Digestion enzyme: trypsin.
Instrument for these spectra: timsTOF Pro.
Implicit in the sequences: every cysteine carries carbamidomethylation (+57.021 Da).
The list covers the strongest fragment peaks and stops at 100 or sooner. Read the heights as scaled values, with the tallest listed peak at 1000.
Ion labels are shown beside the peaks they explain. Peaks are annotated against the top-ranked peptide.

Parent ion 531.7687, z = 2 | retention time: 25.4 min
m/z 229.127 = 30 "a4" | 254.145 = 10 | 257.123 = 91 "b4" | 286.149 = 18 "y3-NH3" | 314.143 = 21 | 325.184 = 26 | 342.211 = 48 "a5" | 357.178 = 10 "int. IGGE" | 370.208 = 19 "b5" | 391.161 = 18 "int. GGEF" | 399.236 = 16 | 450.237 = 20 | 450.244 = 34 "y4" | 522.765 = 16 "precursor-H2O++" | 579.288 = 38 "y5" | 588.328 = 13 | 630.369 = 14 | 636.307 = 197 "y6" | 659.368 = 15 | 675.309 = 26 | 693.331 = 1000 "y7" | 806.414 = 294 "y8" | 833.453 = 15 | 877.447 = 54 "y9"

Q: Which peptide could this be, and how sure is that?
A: GGAAIGGEFAGR
P(correct): 0.99